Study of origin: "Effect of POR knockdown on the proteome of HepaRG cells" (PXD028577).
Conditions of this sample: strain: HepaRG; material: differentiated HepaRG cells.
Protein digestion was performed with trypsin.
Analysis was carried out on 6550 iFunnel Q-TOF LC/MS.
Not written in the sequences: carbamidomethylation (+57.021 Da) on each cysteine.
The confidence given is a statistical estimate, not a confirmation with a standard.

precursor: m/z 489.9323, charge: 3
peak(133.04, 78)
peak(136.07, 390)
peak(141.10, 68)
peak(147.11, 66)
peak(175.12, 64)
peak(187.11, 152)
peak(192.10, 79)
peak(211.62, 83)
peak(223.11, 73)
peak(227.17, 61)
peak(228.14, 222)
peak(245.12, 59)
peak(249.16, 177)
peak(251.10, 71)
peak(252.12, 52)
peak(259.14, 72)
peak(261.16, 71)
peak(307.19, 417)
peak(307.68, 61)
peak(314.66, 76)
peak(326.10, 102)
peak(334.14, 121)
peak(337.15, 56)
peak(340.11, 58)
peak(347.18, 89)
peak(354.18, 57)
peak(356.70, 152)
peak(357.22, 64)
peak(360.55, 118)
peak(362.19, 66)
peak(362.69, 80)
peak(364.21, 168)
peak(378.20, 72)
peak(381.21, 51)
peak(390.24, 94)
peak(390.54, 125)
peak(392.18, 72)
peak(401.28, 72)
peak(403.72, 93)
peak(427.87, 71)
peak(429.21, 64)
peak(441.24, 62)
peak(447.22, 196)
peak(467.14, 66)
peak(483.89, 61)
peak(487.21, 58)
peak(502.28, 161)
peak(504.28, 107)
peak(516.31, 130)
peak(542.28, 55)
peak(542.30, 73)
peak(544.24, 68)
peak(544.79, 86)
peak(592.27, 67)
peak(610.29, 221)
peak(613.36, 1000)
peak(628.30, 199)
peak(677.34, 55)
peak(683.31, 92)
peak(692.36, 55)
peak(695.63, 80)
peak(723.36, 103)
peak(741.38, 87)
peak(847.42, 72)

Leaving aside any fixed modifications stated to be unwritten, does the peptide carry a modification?
No modification to report.

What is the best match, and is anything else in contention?
YLSYTLNPDLIR
ID confidence: 99%

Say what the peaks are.
175.12 (y1 +R) | 401.28 (y3 +LI) | 516.31 (y4 +D) | 613.36 (y5 +P) | 307.19 (y5^2) | 364.21 (y6^2 +N) | 628.30 (b5) | 741.38 (b6 +L) | 259.14 (b2-18) | 610.29 (b5-18) | 723.36 (b6-18) | 249.16 (a2) | 223.11 (int. SY-28) | 251.10 (int. SY) | 136.07 (Y immonium)

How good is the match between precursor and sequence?
We calculate m/z 489.9329, so the error is -1.3 ppm.

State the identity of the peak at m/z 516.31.
You are looking at y4 at m/z 516.31, which corresponds to the last 4 residues (DLIR), charge 1+.

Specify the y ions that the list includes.
y1, y3, y4, y5 and y6.

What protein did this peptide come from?
Aminopeptidase N (ANPEP, P15144), residues 844 to 855.